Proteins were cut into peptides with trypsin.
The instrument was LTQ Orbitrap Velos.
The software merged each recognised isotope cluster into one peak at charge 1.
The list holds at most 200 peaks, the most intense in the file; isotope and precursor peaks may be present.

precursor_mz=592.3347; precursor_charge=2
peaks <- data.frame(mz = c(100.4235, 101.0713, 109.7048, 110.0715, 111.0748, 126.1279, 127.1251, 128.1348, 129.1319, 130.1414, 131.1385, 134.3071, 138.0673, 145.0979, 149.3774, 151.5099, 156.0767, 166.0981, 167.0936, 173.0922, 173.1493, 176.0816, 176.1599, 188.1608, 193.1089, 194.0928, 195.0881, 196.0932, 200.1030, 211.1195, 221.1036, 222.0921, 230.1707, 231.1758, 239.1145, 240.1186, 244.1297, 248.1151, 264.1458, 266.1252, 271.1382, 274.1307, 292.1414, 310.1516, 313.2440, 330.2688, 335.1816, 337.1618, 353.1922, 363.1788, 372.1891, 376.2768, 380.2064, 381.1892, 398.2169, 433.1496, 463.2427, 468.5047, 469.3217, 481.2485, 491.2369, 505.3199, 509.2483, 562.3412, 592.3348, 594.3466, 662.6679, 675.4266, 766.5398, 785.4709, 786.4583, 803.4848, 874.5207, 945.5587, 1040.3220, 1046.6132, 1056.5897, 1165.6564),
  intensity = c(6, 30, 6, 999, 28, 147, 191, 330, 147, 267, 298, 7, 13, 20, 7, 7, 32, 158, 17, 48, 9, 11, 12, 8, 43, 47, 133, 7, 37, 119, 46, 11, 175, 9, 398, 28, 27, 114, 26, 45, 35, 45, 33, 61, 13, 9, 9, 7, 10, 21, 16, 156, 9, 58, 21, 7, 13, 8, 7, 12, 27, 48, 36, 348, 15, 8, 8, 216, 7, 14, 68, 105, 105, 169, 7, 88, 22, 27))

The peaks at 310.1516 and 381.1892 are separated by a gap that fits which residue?
They sit 71.0376 apart, and that matches alanine (A) (residue mass 71.0371).

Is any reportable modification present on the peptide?
Yes, as follows: a TMT 6/10/11-plex tag on K9.

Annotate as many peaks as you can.
y1 (376.2768), y2 (505.3199), y3 (562.3412), y4 (675.4266), y5 (803.4848), y6 (874.5207), y7 (945.5587), y8 (1046.6132), b2 (239.1145), b3 (310.1516), b4 (381.1892), b5 (509.2483), y5-H2O (785.4709), y5-NH3 (786.4583), b2-H2O (221.1036), b3-H2O (292.1414), b4-H2O (363.1788), b5-H2O (491.2369), a2 (211.1195), a4 (353.1922), prec²⁺ (592.3348), int(TA-CO) (145.0979), int(TA) (173.0922), int(AQ) (200.1030), int(TAA) (244.1297), int(TAAQ) (372.1891), immonium Q (101.0713), immonium H (110.0715), whole tag (230.1707), reporter (126.1279), reporter (127.1251), reporter (128.1348), reporter (129.1319), reporter (130.1414), reporter (131.1385), immonium H+i (111.0748), whole tag+i (231.1758), b2+i (240.1186)

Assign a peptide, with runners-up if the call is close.
#1 HTAAQLGEK[TMT6plex], probability 99%

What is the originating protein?
Solute carrier family 12 member 2 (Slc12a2, P55012), residues 222 to 230.

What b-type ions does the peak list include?
b2, b3, b4 and b5.

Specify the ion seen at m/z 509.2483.
That's b5 at m/z 509.2483, in other words the first 5 residues (HTAAQ), charge 1+.